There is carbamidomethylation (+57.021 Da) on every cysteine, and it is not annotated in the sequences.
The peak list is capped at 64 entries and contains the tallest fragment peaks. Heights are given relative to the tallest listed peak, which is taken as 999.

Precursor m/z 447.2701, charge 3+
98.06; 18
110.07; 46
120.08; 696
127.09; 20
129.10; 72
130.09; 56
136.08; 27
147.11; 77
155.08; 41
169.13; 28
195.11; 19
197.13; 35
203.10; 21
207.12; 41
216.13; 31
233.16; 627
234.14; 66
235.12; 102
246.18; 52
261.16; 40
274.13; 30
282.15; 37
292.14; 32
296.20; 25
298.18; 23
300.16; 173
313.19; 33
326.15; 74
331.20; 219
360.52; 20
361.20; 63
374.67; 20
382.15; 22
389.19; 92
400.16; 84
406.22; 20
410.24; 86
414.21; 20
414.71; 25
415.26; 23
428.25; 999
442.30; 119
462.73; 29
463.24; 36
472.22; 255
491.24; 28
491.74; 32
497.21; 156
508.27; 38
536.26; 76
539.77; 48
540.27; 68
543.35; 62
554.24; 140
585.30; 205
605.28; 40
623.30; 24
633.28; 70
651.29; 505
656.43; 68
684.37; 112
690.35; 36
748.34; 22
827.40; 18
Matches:
  ERADIVITPVVK 99%
Share of listed intensity explained: 17%
Cleavages seen: 7 of 11
Protein match: Metallo-beta-lactamase domain-containing protein (KIW84_022515, A0A9D4YF41)
Protein positions: 250-261
Taxon: Pisum sativum
Peak identities:
m/z 129.10: y1-H2O+
m/z 130.09: y1-NH3+
m/z 147.11: y1+
m/z 246.18: y2+
m/z 442.30: y4+
m/z 472.22: b4+
m/z 543.35: y5+
m/z 585.30: b5+
m/z 656.43: y6+
m/z 684.37: b6+
Likely co-fragmented peptide: FIPGPHFDPPSK, charge 3, m/z 446.90; its peaks: y2+ 234.14, b2+ 261.16, y3+ 331.20, y4+ 428.25, y6+ 690.35, y7+ 827.40

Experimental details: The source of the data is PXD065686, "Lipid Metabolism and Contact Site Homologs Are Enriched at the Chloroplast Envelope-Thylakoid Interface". Sample species: Lathyrus oleraceus. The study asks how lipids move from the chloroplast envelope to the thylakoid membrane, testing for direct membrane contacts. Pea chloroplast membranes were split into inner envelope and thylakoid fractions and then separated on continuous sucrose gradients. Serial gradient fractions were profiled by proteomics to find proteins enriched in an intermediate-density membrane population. Sample details: material: chloroplast membrane fraction; extract: sucrose gradient membrane fraction, in-gel tryptic digest. The digesting enzyme was trypsin. Instrument of acquisition: Orbitrap Eclipse.